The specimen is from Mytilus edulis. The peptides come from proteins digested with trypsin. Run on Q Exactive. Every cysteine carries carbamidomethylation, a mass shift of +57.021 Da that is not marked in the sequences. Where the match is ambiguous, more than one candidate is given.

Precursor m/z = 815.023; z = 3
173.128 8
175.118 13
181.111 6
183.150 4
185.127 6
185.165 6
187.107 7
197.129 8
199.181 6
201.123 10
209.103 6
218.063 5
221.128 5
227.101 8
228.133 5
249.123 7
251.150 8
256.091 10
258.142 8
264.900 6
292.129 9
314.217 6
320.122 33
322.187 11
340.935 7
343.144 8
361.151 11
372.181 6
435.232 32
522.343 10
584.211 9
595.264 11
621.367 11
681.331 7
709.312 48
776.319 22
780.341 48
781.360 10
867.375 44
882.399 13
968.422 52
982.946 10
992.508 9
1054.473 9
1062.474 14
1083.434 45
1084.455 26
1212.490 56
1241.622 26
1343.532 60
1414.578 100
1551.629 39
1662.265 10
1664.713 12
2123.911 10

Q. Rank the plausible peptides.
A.
1. DGFCSIVLHAMEDTSANCPYR (prob. 99%)

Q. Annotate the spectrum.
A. y_12 1414.578 | y_11 1343.532 | y_10 1212.490 | y_8 968.422 | y_6 780.341 | y_5 709.312 | y_9 1083.434 | y_7 867.375 | y_13 1551.629 | b_3 320.122 | y_3 435.232 | y_13++ 776.319 | y_18++ 1062.474 | y_15++ 882.399 | y_1 175.118 | y_14 1664.713 | int CSI 361.151 | y_4 595.264 | int LHA 322.187 | y_18 2123.911 | int SI 201.123 | a_3 292.129 | int CSI-H2O 343.144 | int SI-CO 173.128 | int LH 251.150 | int HA 209.103

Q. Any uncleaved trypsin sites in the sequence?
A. No missed cleavages.

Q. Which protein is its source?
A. Uncharacterized protein (MEDL_40731, A0A8S3T1X5), residues 69 to 89; the same sequence is also encoded elsewhere (other genes: 1).